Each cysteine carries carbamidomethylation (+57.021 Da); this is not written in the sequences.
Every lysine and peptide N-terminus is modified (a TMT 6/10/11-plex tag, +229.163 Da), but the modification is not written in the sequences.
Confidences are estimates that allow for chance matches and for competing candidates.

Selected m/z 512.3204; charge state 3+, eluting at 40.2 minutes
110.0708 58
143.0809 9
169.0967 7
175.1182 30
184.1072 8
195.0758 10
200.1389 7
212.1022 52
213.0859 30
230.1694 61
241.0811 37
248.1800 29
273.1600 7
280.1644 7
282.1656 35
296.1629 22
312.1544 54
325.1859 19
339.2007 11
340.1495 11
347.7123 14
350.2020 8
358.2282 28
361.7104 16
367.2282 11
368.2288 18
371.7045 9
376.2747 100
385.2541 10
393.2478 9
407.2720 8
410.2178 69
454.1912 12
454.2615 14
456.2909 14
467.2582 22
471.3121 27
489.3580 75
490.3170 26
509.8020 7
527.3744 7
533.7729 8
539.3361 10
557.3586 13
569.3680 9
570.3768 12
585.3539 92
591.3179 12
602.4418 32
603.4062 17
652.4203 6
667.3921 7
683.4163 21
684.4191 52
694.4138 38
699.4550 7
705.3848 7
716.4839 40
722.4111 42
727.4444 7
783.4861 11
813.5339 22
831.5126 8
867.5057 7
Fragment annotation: imm(H) (110.0708); tag ion (230.1694); int(PNI) (325.1859); b1 (358.2282); b4++ (361.7104); y1 (376.2747); y8+++ (393.2478); y5++ (407.2720); b6++ (467.2582); b2 (471.3121); y2 (489.3580); a3 (557.3586); b3 (585.3539); y3 (602.4418); a4 (694.4138); y4-NH3 (699.4550); b4-NH3 (705.3848); y4 (716.4839); b4 (722.4111); y5 (813.5339)
Leading candidate: QLNHPNIIK (0.99)
Mods: only the fixed ones
Molecular formula: C64[13C]8H121N17[15N]2O17
Explained intensity: 48%
Bonds covered: 8 of 8
Observed mass: 1533.939 Da

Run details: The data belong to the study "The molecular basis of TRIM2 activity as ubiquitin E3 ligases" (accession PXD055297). The study's record names Homo sapiens and Mus musculus. The sample: method: TMT isobaric labelling, high pH reversed-phase fractionation, nanoLC-MS/MS DDA; fraction: fraction 3. The digesting enzyme was trypsin. Which fragmentation method? HCD.